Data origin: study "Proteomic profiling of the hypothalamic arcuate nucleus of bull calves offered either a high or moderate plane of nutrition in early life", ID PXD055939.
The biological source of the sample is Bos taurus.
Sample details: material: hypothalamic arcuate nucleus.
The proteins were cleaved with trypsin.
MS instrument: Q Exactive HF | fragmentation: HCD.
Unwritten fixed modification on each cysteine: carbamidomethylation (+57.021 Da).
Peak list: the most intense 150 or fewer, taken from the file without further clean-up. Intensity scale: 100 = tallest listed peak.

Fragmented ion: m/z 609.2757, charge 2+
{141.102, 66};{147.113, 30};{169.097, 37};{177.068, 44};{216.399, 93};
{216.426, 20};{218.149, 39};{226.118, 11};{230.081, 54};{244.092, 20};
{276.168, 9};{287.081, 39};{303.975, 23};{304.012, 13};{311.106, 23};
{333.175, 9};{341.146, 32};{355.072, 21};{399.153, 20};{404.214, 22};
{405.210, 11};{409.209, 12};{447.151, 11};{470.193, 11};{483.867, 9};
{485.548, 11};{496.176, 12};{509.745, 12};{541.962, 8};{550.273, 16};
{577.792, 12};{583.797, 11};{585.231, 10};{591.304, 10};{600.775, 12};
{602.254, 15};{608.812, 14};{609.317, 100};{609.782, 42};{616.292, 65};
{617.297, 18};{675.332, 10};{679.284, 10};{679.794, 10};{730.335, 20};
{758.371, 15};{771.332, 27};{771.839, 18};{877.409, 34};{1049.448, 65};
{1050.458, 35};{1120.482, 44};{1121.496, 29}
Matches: {"PAGDFNPDADAK": 0.99}
Mods: none
Chemical formula: C52H76N14O20
Calculated monoisotopic mass: 1216.5360 Da
Backbone bonds with an ion: 10 of 11
Precursor neutral mass: 1216.537 Da
Residues whose order the peaks leave open: P7-D8
Interpreted peaks: 147.113: y1, 218.149: y2, 333.175: y3, 404.214: y4, 616.292: y6, 730.335: y7, 877.409: y8, 1049.448: y10, 1120.482: y11, 169.097: b2, 226.118: b3, 341.146: b4, 602.254: b6, 585.231: b6-NH3, 141.102: a2, 244.092: int. AGD, 399.153: int. PDAD, 617.297: y6 isotope, 1050.458: y10 isotope